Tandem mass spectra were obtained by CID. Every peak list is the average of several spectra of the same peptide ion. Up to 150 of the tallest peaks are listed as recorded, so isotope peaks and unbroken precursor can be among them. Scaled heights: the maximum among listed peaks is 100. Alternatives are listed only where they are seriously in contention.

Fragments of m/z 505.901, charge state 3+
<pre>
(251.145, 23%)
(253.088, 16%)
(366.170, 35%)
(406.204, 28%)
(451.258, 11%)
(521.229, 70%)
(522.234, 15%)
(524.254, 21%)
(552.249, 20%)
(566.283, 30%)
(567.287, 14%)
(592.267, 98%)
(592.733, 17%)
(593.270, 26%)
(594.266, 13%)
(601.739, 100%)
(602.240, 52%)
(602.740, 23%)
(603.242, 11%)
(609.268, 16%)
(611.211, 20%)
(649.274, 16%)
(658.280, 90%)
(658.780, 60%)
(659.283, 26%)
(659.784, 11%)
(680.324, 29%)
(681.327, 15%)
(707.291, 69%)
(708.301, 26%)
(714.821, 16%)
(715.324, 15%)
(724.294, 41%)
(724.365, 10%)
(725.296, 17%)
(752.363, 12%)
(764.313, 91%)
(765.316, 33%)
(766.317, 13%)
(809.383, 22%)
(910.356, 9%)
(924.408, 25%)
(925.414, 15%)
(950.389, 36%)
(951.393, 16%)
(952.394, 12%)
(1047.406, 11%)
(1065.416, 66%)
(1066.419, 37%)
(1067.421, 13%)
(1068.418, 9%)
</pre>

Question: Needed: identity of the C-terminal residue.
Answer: The residue is lysine (K).

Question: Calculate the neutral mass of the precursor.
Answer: 1514.681 Da, where the mass equals 3 times (m/z − 1.00728).

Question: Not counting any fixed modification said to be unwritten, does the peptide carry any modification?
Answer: Yes - carbamidomethylation on C11.

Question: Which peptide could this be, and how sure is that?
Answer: SIIHDWGDADC[+57.0215]VK
How sure: confident

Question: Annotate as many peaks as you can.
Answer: 251.145 is IH internal, 253.088 is HD internal, 366.170 is IHD internal, 406.204 is y3, 451.258 is b4, 521.229 is y4, 522.234 is y4 M+1, 552.249 is IHDW internal, 566.283 is b5, 567.287 is b5 M+1, 592.267 is y5, 592.733 is y10-H2O++, 593.270 is y5 M+1, 594.266 is y5 M+2, 601.739 is y10++, 602.240 is y10++ M+1, 602.740 is y10++ M+2, 603.242 is y10++ M+3, 649.274 is y11-H2O++, 658.280 is y11++, 658.780 is y11++ M+1, 659.283 is y11++ M+2, 659.784 is y11++ M+3, 707.291 is y6, 708.301 is y6 M+1, 714.821 is y12++, 715.324 is y12++ M+1, 724.365 is a6, 752.363 is b6, 764.313 is y7, 765.316 is y7 M+1, 766.317 is y7 M+2, 809.383 is b7, 924.408 is b8, 925.414 is b8 M+1, 950.389 is y8, 951.393 is y8 M+1, 952.394 is y8 M+2, 1047.406 is y9-H2O, 1065.416 is y9, 1066.419 is y9 M+1, 1067.421 is y9 M+2, 1068.418 is y9 M+3

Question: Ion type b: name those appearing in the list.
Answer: b4, b5, b6, b7 and b8.

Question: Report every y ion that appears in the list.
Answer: y3, y4, y5, y6, y7, y8, y9, y10, y11 and y12.

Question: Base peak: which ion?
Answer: You are looking at y10++ at m/z 601.739, which corresponds to the last 10 residues (HDWGDADCVK), charge 2+.

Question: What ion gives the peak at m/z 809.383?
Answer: The peak at m/z 809.383 is b7: the first 7 residues (SIIHDWG), charge 1+.